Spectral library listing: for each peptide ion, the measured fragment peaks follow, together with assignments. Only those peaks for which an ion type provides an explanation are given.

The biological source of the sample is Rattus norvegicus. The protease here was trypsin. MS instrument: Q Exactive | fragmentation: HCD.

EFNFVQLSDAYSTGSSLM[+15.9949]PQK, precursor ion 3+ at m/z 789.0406
147.113  0.19 (y1)
159.076  0.06 (int(TG))
201.125  0.08 (int(LS))
203.067  0.06 (int(SD))
207.114  0.09 (int(AY-CO))
214.154  0.06 (int(QL-CO))
226.119  0.27 (int(PQ))
228.134  0.22 (int(VQ))
234.125  0.10 (int(FN-CO))
235.108  0.06 (int(AY))
242.151  0.10 (int(QL))
249.123  0.25 (a2)
251.103  0.06 (int(YS))
258.146  0.09 (y2-NH3)
259.108  0.13 (b2-H2O)
262.118  0.15 (int(FN))
274.102  0.15 (int(SDA))
275.173  0.06 (y2)
277.119  0.13 (b2)
311.173  0.13 (int(QLS-H2O))
329.182  0.18 (int(QLS))
350.136  0.05 (int(DAY))
361.187  0.06 (int(NFV))
372.224  1.00 (y3)
373.151  0.49 (b3-H2O)
375.204  0.06 (int(FVQ))
387.188  0.05 (int(LSDA))
391.160  0.24 (b3)
444.212  0.07 (int(QLSD))
455.264  0.08 (y4-CH4SO)
519.259  0.23 (y4)
520.214  0.26 (b4-H2O)
538.228  0.23 (b4)
619.289  0.15 (b5-H2O)
632.343  0.13 (y5)
637.303  0.21 (b5)
655.379  0.07 (y6-CH4SO)
719.375  0.18 (y6)
748.332  0.08 (b6-NH3)
765.352  0.13 (b6)
799.435  0.19 (y8-CH4SO)
806.409  0.21 (y7)
860.435  0.07 (b7-H2O)
863.426  0.47 (y8)
878.442  0.11 (b7)
947.462  0.06 (b8-H2O)
964.472  0.25 (y9)
987.507  0.15 (y10-CH4SO)
1033.504  0.08 (y10-H2O)
1051.509  0.41 (y10)
1080.495  0.08 (b9)
1133.540  0.06 (b10-H2O)
1151.539  0.14 (b10)
1214.569  0.12 (y11)
Confidence: near certain